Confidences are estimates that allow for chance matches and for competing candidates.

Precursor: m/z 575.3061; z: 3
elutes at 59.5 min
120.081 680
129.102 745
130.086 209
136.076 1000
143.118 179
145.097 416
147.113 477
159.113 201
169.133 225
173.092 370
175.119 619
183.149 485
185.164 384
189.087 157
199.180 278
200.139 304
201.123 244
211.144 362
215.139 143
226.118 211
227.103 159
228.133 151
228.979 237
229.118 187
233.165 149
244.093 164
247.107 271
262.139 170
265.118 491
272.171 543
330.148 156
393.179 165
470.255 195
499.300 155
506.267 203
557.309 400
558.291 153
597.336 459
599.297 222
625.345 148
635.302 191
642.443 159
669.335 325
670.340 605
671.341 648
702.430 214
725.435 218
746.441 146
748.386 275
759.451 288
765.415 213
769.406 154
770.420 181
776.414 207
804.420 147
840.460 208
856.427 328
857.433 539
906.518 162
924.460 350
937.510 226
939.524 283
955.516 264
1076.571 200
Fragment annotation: 147.113 [y1 +K], 262.139 [y2 +D], 393.179 [y3 +M], 506.267 [y4 +L], 635.302 [y5 +E], 748.386 [y6 +L], 1076.571 [y9 +SQL], 776.414 [y13(2+)], 173.092 [b2 +AT], 129.102 [y1-H2O], 130.086 [y1-NH3], 145.097 [a2]
Hits:
* ATPQHLSQLLELMDK 99%
Mods: none
Elemental formula: C75H126N20O24S
Calculated mass: 1722.8975 Da
Intensity explained: 19%
Residues whose order the peaks leave open: A1-T2, P3-L6, S7-L9

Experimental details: Sample conditions: organism: Metallosphaera javensis and Candidatus Micrarchaeota ARM-1; material: whole cells; treatment: co-culture with symbiont ARM-1. Cleaved with trypsin. Note that the data were acquired on Orbitrap Exploris 480 with HCD fragmentation.